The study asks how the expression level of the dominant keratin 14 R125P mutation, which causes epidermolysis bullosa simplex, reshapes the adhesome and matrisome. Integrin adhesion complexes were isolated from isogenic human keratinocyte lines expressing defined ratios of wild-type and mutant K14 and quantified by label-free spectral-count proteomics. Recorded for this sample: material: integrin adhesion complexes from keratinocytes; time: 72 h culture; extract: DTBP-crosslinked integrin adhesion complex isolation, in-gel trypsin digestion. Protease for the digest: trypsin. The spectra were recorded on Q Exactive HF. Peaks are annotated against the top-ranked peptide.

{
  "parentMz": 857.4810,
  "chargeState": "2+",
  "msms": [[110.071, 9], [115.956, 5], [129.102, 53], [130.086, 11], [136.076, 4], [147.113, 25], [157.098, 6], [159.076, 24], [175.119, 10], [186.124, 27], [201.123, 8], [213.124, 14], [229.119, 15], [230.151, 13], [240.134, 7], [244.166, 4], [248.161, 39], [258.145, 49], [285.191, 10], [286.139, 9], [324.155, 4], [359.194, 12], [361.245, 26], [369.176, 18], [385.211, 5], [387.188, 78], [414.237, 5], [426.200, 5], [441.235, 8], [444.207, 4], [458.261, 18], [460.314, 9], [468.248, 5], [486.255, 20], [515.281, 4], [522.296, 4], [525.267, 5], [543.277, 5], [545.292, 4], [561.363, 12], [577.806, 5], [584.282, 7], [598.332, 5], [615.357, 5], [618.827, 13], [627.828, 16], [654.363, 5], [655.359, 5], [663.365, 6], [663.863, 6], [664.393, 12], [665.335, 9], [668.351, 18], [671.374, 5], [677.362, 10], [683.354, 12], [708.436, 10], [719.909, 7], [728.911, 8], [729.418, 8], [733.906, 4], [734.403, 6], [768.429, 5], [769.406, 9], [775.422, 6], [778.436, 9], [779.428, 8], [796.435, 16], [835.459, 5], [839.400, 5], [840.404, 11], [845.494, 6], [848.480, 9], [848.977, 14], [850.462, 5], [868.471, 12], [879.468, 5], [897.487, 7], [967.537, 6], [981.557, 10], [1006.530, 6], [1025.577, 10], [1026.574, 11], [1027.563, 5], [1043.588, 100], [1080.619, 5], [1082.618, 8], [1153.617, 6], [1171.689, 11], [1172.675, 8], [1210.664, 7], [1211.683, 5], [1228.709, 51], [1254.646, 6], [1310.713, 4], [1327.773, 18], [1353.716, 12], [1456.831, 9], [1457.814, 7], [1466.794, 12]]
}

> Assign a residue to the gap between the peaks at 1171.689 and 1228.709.
The separation is 57.020, consistent with glycine (G) at residue mass 57.021.

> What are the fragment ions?
y1 +K	147.113
y2 +T	248.161
y3 +L	361.245
y4 +V	460.314
y5 +T	561.363
y6 +F	708.436
y7 +H	845.494
y9 +PT	1043.588
y9²⁺	522.296
y10 +K	1171.689
y11 +G	1228.709
y12 +V	1327.773
y12²⁺	664.393
y13 +E	1456.831
y13²⁺	728.911
y14²⁺ +V	778.436
b2 +TG	159.076
b3 +V	258.145
b4 +E	387.188
b5 +V	486.255
b6 +G	543.277
b7 +K	671.374
b8 +P	768.429
b10 +TH	1006.530
b12 +FT	1254.646
b12²⁺	627.828
b13 +V	1353.716
b13²⁺	677.362
b14 +L	1466.794
b14²⁺	733.906
y1-H2O	129.102
y1-NH3	130.086
y9-H2O	1025.577
y9-NH3	1026.574
y11-NH3	1211.683
y13-H2O²⁺	719.909
b3-H2O	240.134
b4-H2O	369.176
b5-H2O	468.248
b6-H2O	525.267
b12-H2O²⁺	618.827
b13-H2O²⁺	668.351
b15-H2O²⁺	775.422
a3	230.151
a4	359.194
a5	458.261
a6	515.281
precursor-H2O²⁺	848.480
precursor-NH3²⁺	848.977
internal-GV	157.098
internal-GK	186.124
internal-TV	201.123
internal-VE	229.119
internal-VGK	285.191
internal-GVE	286.139
internal-GVEV	385.211
internal-EVGK	414.237
internal-PTHFT	584.282
internal-PTHFTV	683.354
Imm-H	110.071
y13²⁺+i	729.418
b14²⁺+i	734.403

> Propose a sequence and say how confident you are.
- TGVEVGKPTHFTVLTK (confidence 99%)

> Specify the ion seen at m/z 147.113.
What appears at m/z 147.113 is y1, namely the last residue (K), charge 1+.